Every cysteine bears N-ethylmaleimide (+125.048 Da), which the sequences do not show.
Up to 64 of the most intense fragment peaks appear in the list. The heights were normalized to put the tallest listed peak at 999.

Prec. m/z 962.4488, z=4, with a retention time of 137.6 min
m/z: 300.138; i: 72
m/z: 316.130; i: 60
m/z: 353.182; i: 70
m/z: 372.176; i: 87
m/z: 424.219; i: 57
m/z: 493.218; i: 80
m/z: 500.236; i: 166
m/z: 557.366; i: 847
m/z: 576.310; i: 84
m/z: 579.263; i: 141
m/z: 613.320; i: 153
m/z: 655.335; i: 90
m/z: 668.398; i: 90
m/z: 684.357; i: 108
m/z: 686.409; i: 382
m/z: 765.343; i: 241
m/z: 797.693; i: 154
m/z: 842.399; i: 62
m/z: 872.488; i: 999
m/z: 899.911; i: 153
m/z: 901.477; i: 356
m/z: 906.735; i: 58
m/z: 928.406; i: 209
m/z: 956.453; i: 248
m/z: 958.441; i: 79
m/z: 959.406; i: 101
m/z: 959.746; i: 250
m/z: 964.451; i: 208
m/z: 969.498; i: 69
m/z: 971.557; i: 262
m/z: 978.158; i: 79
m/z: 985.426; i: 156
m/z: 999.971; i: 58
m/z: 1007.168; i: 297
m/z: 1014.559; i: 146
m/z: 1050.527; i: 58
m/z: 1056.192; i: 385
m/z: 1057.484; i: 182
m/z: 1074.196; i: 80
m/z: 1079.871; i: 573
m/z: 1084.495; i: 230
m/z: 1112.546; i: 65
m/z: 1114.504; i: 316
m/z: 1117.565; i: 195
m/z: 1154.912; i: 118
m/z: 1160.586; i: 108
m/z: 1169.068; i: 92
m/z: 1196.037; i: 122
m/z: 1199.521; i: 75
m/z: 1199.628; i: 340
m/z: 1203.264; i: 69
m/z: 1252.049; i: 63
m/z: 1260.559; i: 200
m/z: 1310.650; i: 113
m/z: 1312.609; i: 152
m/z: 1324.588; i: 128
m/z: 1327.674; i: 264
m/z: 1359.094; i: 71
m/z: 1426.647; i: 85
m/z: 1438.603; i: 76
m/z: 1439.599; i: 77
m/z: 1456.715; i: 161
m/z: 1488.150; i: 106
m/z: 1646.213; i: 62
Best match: HAQGGQWYGVDINKEDISDNYEQCVWEPSIIK
Estimated confidence: 0.99
Modifications: only the fixed ones
Monoisotopic mass: 3845.7632 Da
Intensity explained: 61%
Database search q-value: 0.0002
Species: Drosophila melanogaster
Order taken from the database: H1-Q6, K14-E15, P28-K32
Fragment matches:
m/z 316.130: int WE
m/z 493.218: b9²⁺
m/z 557.366: y5
m/z 579.263: b6
m/z 655.335: y10-H2O²⁺
m/z 668.398: y6-H2O
m/z 686.409: y6
m/z 765.343: b7
m/z 797.693: b21³⁺
m/z 842.399: b15²⁺
m/z 872.488: y7
m/z 899.911: b16²⁺
m/z 928.406: b8
m/z 956.453: b17²⁺
m/z 959.406: b24³⁺
m/z 959.746: b24³⁺ M+1
m/z 971.557: y8
m/z 985.426: b9
m/z 999.971: b18²⁺
m/z 1057.484: b19²⁺
m/z 1084.495: b10
m/z 1114.504: b20²⁺
m/z 1196.037: b21²⁺
m/z 1199.521: b11
m/z 1252.049: b22-NH3²⁺
m/z 1260.559: b22²⁺
m/z 1310.650: y10-NH3
m/z 1312.609: b12
m/z 1324.588: b23²⁺
m/z 1327.674: y10
m/z 1426.647: b13
m/z 1438.603: b24²⁺
m/z 1456.715: y11
m/z 1488.150: b25²⁺

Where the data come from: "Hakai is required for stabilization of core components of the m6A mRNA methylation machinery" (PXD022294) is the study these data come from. Taxon: Drosophila melanogaster. Recorded for this sample: strain: S2R+; material: cells; silac mix: Hakai knockdown (heavy) vs lacZ control knockdown (light), forward. Digest: trypsin. Note that the data were acquired on Q Exactive Plus with HCD fragmentation.